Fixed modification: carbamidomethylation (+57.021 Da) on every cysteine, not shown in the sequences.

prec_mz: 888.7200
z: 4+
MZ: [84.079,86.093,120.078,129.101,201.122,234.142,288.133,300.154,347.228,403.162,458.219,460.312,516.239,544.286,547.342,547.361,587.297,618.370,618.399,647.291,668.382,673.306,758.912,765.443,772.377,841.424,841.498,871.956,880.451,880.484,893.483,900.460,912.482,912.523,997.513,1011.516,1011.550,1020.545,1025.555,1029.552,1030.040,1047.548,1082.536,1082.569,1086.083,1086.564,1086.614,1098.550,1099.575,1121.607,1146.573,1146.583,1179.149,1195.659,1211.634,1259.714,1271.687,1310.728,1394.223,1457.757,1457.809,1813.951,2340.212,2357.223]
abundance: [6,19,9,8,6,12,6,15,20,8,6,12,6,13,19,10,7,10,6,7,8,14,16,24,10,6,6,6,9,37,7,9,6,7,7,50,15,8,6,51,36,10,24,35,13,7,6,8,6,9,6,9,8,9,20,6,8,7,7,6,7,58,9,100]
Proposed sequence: KVDDNTVQFVLTRPEAPFLADLAMDFASILSK
Est. probability: 0.99
Modifications: none
Precursor mass error: +3.6 ppm
Explained intensity: 64%
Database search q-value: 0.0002
Order not fixed by the main ion series: K1-D4, N5-T6, F9-V10, L11-R13, P14-E15, P17-F18, S31-K32
What each peak is: 234.142 [y2 +SK], 347.228 [y3 +L], 460.312 [y4 +I], 547.342 [y5 +S], 618.370 [y6 +A], 765.443 [y7 +F], 880.484 [y8 +D], 1011.516 [y9 +M], 1082.569 [y10 +A], 1195.659 [y11 +L], 458.219 [b4], 673.306 [b6 +NT], 772.377 [b7 +V], 900.460 [b8 +Q], 1146.583 [b10 +FV], 758.912 [b13^2 +LTR], 871.956 [b15^2 +PE], 1813.951 [b16 +A], 1029.552 [b18^2 +PF], 1086.083 [b19^2 +L], 1121.607 [b20^2 +A], 2357.223 [b21 +D], 1394.223 [b25^2], 129.101 [y1-H2O], 1020.545 [b18-H2O^2], 2340.212 [b21-NH3], 201.122 [int(TV)], 300.154 [int(LAD)], 120.078 [Imm-F]

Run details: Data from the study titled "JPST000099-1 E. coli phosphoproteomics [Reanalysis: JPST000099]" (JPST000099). Organism(s): Escherichia coli. The sample: extract: phosphopeptide enrichment. The peptides result from digestion with trypsin. Spectrometer: TripleTOF 5600.